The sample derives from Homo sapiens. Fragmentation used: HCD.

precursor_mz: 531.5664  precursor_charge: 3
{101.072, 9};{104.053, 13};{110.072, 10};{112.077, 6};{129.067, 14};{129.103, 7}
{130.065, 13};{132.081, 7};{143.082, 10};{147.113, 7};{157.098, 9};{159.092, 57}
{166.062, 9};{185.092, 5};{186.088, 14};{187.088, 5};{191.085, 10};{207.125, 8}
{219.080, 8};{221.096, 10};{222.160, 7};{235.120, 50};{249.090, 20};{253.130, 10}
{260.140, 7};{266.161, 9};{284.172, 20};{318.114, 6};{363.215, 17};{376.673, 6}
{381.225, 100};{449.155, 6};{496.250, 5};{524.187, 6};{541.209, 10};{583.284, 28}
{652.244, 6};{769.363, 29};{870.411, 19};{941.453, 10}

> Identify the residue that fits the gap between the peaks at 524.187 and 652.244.
Delta = 128.057; match: glutamine (Q) (residue mass 128.059).

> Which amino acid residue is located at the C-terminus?
Lysine (K)

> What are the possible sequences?
M[Oxidation]TSMGQATWSDPHK 0.99

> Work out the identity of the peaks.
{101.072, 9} immonium Q;{104.053, 13} immonium M;{110.072, 10} immonium H;{112.077, 6} ?;{129.067, 14} ?;{129.103, 7} y1-H2O
{130.065, 13} ?;{132.081, 7} ?;{143.082, 10} ?;{147.113, 7} y1;{157.098, 9} ?;{159.092, 57} immonium W
{166.062, 9} ?;{185.092, 5} b2-CH4SO;{186.088, 14} int. GQ;{187.088, 5} ?;{191.085, 10} int. SM-CO;{207.125, 8} int. PH-CO
{219.080, 8} int. SM;{221.096, 10} a2;{222.160, 7} ?;{235.120, 50} int. PH;{249.090, 20} b2;{253.130, 10} ?
{260.140, 7} ?;{266.161, 9} y2-H2O;{284.172, 20} y2;{318.114, 6} b3-H2O;{363.215, 17} y3-H2O;{376.673, 6} y6-NH3 2+
{381.225, 100} y3;{449.155, 6} b4-H2O;{496.250, 5} y4;{524.187, 6} b5;{541.209, 10} ?;{583.284, 28} y5
{652.244, 6} b6;{769.363, 29} y6;{870.411, 19} y7;{941.453, 10} y8